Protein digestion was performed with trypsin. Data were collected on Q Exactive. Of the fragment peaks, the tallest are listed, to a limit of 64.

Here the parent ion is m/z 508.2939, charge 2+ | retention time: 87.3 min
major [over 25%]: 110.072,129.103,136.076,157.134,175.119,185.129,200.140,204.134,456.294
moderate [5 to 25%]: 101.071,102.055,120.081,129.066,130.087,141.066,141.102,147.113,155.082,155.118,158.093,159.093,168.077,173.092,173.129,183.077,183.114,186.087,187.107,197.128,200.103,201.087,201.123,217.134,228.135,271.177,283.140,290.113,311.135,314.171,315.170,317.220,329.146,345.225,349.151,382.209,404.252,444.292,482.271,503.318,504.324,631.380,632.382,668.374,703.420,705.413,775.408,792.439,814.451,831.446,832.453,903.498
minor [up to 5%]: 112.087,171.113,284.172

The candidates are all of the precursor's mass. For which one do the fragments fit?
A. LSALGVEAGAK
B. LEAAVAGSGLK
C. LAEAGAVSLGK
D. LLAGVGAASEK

Candidate C.

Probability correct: 0.99
Identified fragments: 157.13 (a2) | 185.13 (b2) | 204.13 (y2) | 129.10 (y1-H2O) | 404.25 (y4) | 102.06 (immonium E) | 147.11 (y1) | 317.22 (y3) | 631.38 (y7) | 187.11 (y2-NH3) | 503.32 (y5) | 130.09 (y1-NH3) | 200.10 (internal-AGA) | 314.17 (b3) | 228.14 (internal-GAV) | 329.15 (internal-AEAG)